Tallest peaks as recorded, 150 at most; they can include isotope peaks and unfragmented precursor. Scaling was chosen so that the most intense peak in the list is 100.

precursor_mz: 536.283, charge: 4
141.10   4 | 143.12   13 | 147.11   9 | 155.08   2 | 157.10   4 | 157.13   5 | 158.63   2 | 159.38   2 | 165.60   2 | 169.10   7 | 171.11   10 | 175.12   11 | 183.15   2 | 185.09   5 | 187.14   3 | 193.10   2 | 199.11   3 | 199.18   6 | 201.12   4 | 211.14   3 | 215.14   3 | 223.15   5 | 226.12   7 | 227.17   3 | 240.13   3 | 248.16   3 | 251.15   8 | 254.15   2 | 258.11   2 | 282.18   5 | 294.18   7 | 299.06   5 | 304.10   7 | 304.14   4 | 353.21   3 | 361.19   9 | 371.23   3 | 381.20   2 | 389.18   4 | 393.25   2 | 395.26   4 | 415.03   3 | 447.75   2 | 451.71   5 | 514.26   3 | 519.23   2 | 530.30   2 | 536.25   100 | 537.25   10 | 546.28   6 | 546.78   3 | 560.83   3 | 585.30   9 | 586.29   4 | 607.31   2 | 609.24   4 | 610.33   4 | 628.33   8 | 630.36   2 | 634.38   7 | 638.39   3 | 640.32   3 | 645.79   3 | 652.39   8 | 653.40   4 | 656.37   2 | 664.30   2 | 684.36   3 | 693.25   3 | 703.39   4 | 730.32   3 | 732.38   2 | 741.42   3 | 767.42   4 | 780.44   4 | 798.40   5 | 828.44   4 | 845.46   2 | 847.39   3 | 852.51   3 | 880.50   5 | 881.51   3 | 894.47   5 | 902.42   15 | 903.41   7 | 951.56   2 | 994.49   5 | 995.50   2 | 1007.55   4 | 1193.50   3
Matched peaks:
| m/z | ion |
|---|---|
| 147.11 | y_1+ +K |
| 294.18 | y_2+ +F |
| 393.25 | y_3+ +V |
| 530.30 | y_4+ +H |
| 902.42 | y_7+ +PC[+57.0215]D |
| 451.71 | y_7++ |
| 645.79 | y_11++ |
| 371.23 | b_3+ +EKL |
| 652.39 | b_6+ +PLA |
| 852.51 | b_8+ +IS |
| 240.13 | b_2-H2O+ |
| 353.21 | b_3-H2O+ |
| 282.18 | b_5-H2O++ |
| 634.38 | b_6-H2O+ |
| 798.40 | b_15-NH3++ |
| 226.12 | PAG internal |
| 389.18 | PAGY internal |
| 395.26 | LPLA internal |
| 609.24 | PC[+57.0215]DHV internal |
| 653.40 | b_6+ isotope |
Leading candidate: EKLPLAISPAGYPC[+57.0215]DHVFK
Confidence: 90%
Also possible: none close
Mods: carbamidomethylation on C14 | Molecular formula: C99H152N24O27S | Cleavages seen: 8 of 18 | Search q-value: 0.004 | Source protein: Tubulin tyrosine ligase like 12 (TTLL12, Q08E58) | Position in protein: 299-317 | Order taken from the database: E1-L3, P4-A6, I7-S8, P9-Y12, P13-D15

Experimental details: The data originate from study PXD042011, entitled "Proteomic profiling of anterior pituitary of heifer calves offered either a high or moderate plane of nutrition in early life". The specimen is from Bos taurus. The study asks how an enhanced plane of nutrition in early life affects the anterior pituitary proteome of heifer calves. Calves were fed a high or moderate plane of nutrition from 3 to 21 weeks of age. Anterior pituitary tissue was then harvested for label-free proteomics. Sample conditions: material: anterior pituitary; treatment: high plane of nutrition; time: 21 weeks of age. Proteins were cut into peptides with trypsin. Instrument = Q Exactive HF; fragmentation = HCD.